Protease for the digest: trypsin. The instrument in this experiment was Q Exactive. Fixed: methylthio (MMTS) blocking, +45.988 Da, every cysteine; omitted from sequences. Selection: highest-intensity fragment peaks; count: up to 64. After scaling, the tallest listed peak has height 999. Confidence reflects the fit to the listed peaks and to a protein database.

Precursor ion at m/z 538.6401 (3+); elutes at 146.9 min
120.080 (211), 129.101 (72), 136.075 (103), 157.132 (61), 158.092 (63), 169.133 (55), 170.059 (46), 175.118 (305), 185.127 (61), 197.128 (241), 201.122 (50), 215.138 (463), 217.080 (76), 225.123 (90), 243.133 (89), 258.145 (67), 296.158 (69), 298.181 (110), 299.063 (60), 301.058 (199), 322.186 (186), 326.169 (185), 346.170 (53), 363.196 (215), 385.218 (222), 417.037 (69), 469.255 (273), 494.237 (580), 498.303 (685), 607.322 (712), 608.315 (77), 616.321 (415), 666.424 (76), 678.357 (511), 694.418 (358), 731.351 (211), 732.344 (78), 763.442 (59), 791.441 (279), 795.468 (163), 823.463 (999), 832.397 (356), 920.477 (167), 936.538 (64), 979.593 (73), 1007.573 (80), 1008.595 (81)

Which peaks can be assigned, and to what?
175.12 [y1+ +R], 363.20 [y3+ +TS], 494.24 [y4+ +M], 607.32 [y5+ +L], 678.36 [y6+ +A], 791.44 [y7+ +L], 920.48 [y8+ +E], 385.22 [b3+ +RID], 498.30 [b4+ +I], 298.18 [b5++ +P], 694.42 [b6+ +V], 823.46 [b7+ +E], 936.54 [b8+ +L], 1007.57 [b9+ +A], 158.09 [y1-NH3+], 346.17 [y3-NH3+], 666.42 [a6+], 795.47 [a7+], 979.59 [a9+], 157.13 [int. LA-CO], 169.13 [int. PV-CO], 185.13 [int. LA], 197.13 [int. PV], 215.14 [int. EL-CO], 225.12 [int. EL-H2O], 243.13 [int. EL], 326.17 [int. DIP]

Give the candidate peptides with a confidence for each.
RIDIPVELALMTSR, probability 0.99